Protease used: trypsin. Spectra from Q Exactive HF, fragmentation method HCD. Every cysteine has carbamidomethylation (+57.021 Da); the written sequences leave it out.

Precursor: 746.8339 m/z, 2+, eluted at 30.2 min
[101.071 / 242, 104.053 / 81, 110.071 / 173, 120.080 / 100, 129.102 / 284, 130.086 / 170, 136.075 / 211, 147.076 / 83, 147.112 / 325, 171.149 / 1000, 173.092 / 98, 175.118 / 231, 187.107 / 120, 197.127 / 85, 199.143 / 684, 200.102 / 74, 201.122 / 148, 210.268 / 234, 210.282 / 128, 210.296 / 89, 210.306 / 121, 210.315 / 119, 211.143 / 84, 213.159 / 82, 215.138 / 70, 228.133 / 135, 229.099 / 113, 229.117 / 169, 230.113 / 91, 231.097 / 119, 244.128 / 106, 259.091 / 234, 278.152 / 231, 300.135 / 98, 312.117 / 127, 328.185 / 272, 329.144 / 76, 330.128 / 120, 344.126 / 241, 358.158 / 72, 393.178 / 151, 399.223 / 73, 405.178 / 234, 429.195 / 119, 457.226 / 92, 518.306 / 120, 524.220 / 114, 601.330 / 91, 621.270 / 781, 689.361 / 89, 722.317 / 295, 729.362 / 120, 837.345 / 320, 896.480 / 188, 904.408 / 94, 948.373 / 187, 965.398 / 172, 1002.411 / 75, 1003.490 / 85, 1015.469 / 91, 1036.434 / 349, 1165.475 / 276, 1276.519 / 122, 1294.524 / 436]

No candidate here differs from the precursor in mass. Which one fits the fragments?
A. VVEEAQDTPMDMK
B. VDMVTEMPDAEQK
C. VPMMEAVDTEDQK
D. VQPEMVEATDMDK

A.

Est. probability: 99%
Labelled peaks:
a2 171.149
y5 621.270
b2 199.143
y11 1294.524
y9 1036.434
y1 147.112
y7 837.345
y6 722.317
y1-H2O 129.102
y10 1165.475
b3 328.185
Imm-Q 101.071
internal PMD 344.126
internal EE 259.091
y2 278.152
y8-NH3 948.373
y8 965.398
y1-NH3 130.086
internal VE 229.117
y3 393.178
internal VE-CO 201.122
internal EEA-H2O 312.117
y11-H2O 1276.519
internal EEA 330.128
internal VEEA 429.195
internal EE-CO 231.097
y4 524.220
internal PM 229.099
b4 457.226
Imm-M 104.053
internal EAQ 329.144
internal AQ 200.102
internal VEE 358.158